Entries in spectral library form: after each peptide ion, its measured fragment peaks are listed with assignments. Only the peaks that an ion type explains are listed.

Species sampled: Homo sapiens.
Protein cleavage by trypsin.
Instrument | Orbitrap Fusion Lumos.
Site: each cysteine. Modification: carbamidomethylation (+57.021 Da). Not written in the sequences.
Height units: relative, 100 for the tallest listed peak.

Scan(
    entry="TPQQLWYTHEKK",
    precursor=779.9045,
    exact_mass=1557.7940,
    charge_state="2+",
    peaks={101.071: (17, "immonium Q"), 129.103: (31, "y(1)-H2O"), 147.113: (36, "y(1)"), 171.114: (31, "a(2)"), 275.210: (33, "y(2)"), 309.159: (19, "b(3)-H2O"), 354.180: (23, "PQQ internal"), 455.226: (39, "b(4)"), 568.314: (33, "b(5)"), 642.361: (28, "y(5)"), 729.385: (86, "y(11)++"), 771.386: (25, "precursor-NH3++"), 805.428: (28, "y(6)"), 991.501: (100, "y(7)"), 1104.586: (54, "y(8)"), 1215.613: (19, "y(9)-NH3"), 1232.646: (45, "y(9)"), 1360.696: (34, "y(10)")}
)
Match probability: 99%

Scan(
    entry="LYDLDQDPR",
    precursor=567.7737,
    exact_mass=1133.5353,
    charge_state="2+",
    peaks={136.076: (34, "immonium Y"), 175.118: (6, "y(1)"), 249.161: (47, "a(2)"), 272.173: (100, "y(2)"), 277.156: (9, "b(2)"), 279.098: (7, "YD internal"), 392.183: (18, "b(3)"), 515.256: (6, "y(4)"), 630.294: (8, "y(5)"), 743.371: (15, "y(6)"), 858.397: (56, "y(7)"), 1021.455: (17, "y(8)")}
)
Match probability: 99%

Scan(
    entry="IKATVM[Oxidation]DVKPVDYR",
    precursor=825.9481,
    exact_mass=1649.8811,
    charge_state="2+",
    peaks={175.119: (9, "y(1)"), 338.183: (100, "y(2)"), 649.328: (29, "y(5)"), 669.845: (13, "y(11)++"), 705.353: (17, "y(12)++"), 777.433: (12, "y(6)"), 793.947: (31, "precursor-CH4SO++"), 876.506: (13, "y(7)"), 991.524: (18, "y(8)"), 1074.567: (21, "y(9)-CH4SO"), 1138.575: (14, "y(9)"), 1313.716: (16, "b(12)")}
)
Match probability: 98%